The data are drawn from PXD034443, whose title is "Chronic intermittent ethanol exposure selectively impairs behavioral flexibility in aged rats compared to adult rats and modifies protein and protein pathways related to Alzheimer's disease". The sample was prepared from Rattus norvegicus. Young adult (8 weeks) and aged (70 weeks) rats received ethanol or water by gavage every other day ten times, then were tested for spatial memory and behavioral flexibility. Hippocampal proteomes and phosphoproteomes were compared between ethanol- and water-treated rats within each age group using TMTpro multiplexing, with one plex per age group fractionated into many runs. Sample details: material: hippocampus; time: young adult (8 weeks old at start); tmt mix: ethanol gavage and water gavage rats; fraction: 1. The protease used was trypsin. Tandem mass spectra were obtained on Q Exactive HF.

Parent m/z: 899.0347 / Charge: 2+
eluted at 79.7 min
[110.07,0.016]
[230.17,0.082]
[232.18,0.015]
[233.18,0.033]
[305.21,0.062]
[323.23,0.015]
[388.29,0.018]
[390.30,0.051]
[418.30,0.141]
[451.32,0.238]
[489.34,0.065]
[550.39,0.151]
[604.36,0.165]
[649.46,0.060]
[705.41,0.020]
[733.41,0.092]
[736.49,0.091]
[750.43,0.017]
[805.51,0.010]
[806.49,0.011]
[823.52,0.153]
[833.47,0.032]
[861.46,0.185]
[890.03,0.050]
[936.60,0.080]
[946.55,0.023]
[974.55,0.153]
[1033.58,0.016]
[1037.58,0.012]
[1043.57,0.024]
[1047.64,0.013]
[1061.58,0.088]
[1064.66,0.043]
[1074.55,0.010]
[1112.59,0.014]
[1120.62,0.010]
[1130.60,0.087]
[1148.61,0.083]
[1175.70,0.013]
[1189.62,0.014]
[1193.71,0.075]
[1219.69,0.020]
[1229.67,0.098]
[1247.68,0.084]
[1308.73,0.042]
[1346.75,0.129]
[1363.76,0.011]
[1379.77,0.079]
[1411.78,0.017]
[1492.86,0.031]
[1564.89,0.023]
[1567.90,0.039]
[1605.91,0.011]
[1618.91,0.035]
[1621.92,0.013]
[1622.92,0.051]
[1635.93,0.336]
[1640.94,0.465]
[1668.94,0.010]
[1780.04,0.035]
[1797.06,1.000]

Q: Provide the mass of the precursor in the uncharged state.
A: Computed: 1796.055 Da. Method: (m/z − 1.00728) × 2.

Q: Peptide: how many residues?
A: The peptide has 11 residues.

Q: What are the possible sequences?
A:
1. [TMTpro]-LADEQLSSVVK[TMTpro]	0.99

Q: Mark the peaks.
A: 451.32 [y1 +K[TMTpro]] | 550.39 [y2 +V] | 649.46 [y3 +V] | 736.49 [y4 +S] | 823.52 [y5 +S] | 936.60 [y6 +L] | 1064.66 [y7 +Q] | 1193.71 [y8 +E] | 1308.73 [y9 +D] | 1379.77 [y10 +A] | 418.30 [b1 +[TMTpro]-L] | 489.34 [b2 +A] | 604.36 [b3 +D] | 733.41 [b4 +E] | 861.46 [b5 +Q] | 974.55 [b6 +L] | 1061.58 [b7 +S] | 1148.61 [b8 +S] | 1247.68 [b9 +V] | 1346.75 [b10 +V] | 805.51 [y5-H2O] | 806.49 [y5-NH3] | 1047.64 [y7-NH3] | 1175.70 [y8-H2O] | 1043.57 [b7-H2O] | 1130.60 [b8-H2O] | 1229.67 [b9-H2O] | 390.30 [a1] | 705.41 [a4] | 833.47 [a5] | 946.55 [a6] | 1033.58 [a7] | 1120.62 [a8] | 1219.69 [a9] | 890.03 [parent-H2O++] | 1797.06 [parent] | 305.21 [whole tag]

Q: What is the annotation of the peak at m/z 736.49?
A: Peak at m/z 736.49, assigned y4: the last 4 residues (SVVK), charge 1+.

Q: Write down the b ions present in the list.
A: b1, b2, b3, b4, b5, b6, b7, b8, b9 and b10.

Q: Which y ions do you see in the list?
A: y1, y2, y3, y4, y5, y6, y7, y8, y9 and y10.

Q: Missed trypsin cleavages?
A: The peptide contains none.